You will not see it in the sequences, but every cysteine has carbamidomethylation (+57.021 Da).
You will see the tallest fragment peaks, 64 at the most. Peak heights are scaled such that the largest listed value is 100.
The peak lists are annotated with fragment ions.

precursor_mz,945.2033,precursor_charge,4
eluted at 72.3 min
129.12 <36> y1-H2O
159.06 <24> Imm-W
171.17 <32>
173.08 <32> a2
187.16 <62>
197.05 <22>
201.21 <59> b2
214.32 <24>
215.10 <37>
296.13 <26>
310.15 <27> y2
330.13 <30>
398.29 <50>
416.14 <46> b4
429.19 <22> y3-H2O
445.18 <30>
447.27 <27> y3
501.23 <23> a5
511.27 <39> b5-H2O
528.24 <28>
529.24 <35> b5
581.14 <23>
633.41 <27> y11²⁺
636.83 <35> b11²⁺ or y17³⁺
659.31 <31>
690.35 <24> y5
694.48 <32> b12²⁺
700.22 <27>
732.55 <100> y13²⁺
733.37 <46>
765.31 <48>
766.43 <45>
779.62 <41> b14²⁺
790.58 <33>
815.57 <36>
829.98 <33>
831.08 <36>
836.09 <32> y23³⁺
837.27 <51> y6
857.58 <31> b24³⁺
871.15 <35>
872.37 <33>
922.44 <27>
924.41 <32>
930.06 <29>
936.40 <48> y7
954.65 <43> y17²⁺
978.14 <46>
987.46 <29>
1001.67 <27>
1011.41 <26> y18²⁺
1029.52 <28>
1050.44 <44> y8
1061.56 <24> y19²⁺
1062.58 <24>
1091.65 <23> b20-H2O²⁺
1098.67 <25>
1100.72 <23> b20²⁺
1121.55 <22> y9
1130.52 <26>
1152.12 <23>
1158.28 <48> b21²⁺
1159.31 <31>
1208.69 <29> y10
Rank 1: AENTIKWDKDADGIVTLTLDDPTGSANVM[Oxidation]NEHYK
Confidence in the match: 0.99
PTMs: oxidation on M29
Precursor mass error: +0.0 ppm
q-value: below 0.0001
Precursor neutral mass: 3776.784 Da
Order not fixed by the main ion series: A1-E2, N3-T4, K6-A11, G13-I14, T18-D20, P22-T23, N30-E31, Y33-K34

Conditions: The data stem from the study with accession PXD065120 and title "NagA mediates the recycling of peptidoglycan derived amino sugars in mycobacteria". The sample comes from Mycolicibacterium smegmatis. Experimental condition: material: whole cells; medium: Middlebrook 7H9; time: mid-exponential phase (OD600 0.8); genotype: nagA deletion mutant. Protein digestion was performed with trypsin. MS instrument: Orbitrap Fusion. Fragment m/z values are accurate only to about 0.5.